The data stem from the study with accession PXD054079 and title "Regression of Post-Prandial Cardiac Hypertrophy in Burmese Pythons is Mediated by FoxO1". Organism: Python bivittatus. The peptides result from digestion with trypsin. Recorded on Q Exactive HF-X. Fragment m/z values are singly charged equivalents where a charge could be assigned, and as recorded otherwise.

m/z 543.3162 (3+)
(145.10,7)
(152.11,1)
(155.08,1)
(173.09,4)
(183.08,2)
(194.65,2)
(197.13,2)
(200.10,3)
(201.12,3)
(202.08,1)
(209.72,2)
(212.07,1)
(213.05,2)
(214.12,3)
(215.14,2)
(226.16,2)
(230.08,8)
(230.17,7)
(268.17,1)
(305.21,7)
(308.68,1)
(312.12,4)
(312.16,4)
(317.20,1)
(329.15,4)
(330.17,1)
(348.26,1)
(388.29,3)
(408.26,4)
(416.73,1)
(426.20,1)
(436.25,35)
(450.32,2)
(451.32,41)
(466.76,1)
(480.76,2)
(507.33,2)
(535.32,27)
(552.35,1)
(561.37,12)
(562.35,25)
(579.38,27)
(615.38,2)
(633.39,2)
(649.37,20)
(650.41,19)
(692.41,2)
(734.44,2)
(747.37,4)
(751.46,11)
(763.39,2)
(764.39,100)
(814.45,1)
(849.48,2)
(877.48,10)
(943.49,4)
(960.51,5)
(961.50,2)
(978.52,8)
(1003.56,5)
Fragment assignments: 451.32 [y1 +K[TMTpro]], 226.16 [y1++], 579.38 [y2 +Q], 650.41 [y3 +A], 751.46 [y4 +T], 436.25 [b1 +[TMTpro]-M], 535.32 [b2 +V], 649.37 [b3 +N], 764.39 [b4 +D], 877.48 [b5 +L], 978.52 [b6 +T], 561.37 [y2-H2O], 562.35 [y2-NH3], 633.39 [y3-NH3], 317.20 [y3-NH3++], 734.44 [y4-NH3], 747.37 [b4-NH3], 960.51 [b6-H2O], 961.50 [b6-NH3], 408.26 [a1], 507.33 [a2], 849.48 [a5], 145.10 [internal TA-CO], 155.08 [internal TA-H2O], 173.09 [internal TA], 197.13 [internal LT-H2O], 200.10 [internal AQ], 202.08 [internal ND-CO], 214.12 [internal VN], 215.14 [internal LT], 230.08 [internal ND], 312.16 [internal DLT-H2O], 329.15 [internal VND], 330.17 [internal DLT], 305.21 [whole tag]
Proposed sequence: [TMTpro]-MVNDLTAQK[TMTpro]
Confidence: 99%
PTMs: a TMTpro tag on the N-terminus and a TMTpro tag on K9 | Formula: C58[13C]14H124N14[15N]4O21S | Share of listed intensity explained: 88% | Cleavages seen: 8 of 8 | Protein's organism: Python bivittatus | Observed mass: 1626.927 Da